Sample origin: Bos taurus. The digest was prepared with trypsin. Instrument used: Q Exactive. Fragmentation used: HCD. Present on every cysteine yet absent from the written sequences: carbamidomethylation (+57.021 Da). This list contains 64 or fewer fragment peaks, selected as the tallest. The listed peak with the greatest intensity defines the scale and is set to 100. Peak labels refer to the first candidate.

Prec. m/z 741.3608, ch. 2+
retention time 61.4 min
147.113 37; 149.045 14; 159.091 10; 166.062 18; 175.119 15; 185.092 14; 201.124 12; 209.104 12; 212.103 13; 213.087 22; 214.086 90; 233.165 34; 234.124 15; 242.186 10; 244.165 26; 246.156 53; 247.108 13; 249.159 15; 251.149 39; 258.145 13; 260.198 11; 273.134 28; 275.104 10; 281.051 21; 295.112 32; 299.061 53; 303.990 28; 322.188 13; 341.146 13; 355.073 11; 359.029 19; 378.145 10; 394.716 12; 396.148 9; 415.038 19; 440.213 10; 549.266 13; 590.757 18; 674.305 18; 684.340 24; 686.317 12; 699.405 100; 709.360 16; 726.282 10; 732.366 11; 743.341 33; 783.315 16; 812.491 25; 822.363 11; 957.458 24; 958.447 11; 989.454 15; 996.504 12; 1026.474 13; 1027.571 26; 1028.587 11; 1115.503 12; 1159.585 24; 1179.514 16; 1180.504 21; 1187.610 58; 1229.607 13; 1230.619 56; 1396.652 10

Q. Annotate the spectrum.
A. 147.113: y1, 242.186: y2-H2O, 260.198: y2, 295.112: b2, 341.146: internal PNE, 440.213: internal PNEV, 699.405: y6, 709.360: prec-CH4SO²⁺, 732.366: prec-H2O²⁺, 783.315: b6, 812.491: y7, 1027.571: y9, 1187.610: y10

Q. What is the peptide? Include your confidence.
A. FM[Oxidation]CSQLPNEVLK, firm, 99%

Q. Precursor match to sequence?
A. The mass error is +1.1 ppm, as the calculated m/z is 741.3600.

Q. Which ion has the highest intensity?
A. You are looking at y6 at m/z 699.405, which corresponds to the last 6 residues (PNEVLK), charge 1+.